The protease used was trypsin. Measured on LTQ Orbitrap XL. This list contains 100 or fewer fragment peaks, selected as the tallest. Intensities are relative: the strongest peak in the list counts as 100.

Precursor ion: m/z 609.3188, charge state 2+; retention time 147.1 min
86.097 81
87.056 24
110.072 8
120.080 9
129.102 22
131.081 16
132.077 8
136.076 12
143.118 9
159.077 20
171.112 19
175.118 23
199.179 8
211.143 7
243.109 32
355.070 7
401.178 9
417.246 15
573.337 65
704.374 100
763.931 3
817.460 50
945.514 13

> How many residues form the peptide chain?
It has 11 residues.

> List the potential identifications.
SANQLMGVLER
Confidence: 99%
Alternative assignments: -

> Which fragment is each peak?
86.097	immonium L/I
87.056	immonium N
131.081	a2
159.077	b2
175.118	y1
243.109	int. NQ
401.178	b4
417.246	y3
573.337	y5
704.374	y6
817.460	y7
945.514	y8

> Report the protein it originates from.
ADP-dependent (S)-NAD(P)H-hydrate dehydratase (nnrD, Q88DC8), residues 91 to 101.

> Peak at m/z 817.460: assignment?
m/z 817.460 represents y7, namely the last 7 residues (LMGVLER), charge 1+.

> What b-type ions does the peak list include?
b2 and b4.

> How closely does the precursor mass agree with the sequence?
Referenced to the computed m/z of 609.3190, the error is -0.3 ppm.